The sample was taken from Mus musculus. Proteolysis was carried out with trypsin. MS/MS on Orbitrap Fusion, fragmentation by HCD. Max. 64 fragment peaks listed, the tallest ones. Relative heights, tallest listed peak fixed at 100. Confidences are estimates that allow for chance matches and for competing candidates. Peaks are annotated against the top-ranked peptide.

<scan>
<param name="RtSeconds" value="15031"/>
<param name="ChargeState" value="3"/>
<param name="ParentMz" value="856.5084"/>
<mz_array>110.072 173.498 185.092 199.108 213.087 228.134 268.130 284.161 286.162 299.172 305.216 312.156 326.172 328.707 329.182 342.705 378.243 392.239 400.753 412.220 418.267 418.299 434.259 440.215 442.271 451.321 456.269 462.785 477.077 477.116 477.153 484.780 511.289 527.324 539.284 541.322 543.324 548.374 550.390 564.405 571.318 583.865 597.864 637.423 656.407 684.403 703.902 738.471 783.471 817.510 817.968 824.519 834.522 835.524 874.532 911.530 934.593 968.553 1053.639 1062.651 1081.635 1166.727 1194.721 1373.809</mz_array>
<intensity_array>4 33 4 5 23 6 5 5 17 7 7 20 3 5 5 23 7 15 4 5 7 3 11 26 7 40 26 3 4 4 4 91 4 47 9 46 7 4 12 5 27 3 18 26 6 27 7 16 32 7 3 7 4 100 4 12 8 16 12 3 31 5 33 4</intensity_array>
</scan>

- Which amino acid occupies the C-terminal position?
  Residue: lysine (K).

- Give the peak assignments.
  110.07 immonium H; 185.09 internal-PD-28; 199.11 internal-PT; 213.09 internal-PD; 228.13 internal-VQ; 286.16 b2^2; 299.17 internal-QGL; 305.22 cleaved tag; 312.16 internal-PDV; 326.17 internal-LPD; 342.71 b3^2; 392.24 b4^2; 418.27 y5^2; 434.26 b1; 440.22 internal-PDVQ; 451.32 y1; 456.27 b5^2; 484.78 b6^2; 539.28 internal-PDVQV; 541.32 b7^2; 543.32 a2; 550.39 y2; 571.32 b2; 597.86 b8^2; 637.42 y3; 656.41 a3; 684.40 b3; 703.90 b10^2; 738.47 y4; 783.47 b4; 817.51 y5-18; 835.52 y5; 911.53 b5; 934.59 y6; 968.55 b6; 1053.64 a7; 1062.65 y7; 1081.64 b7; 1166.73 a8; 1194.72 b8; 1373.81 y10

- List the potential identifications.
  (tmtpro)-EHLVQGLLPDVQVPTSVK(tmtpro), confident, 99%

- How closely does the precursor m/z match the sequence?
  Theory gives m/z 856.5066; the error is then +2.1 ppm.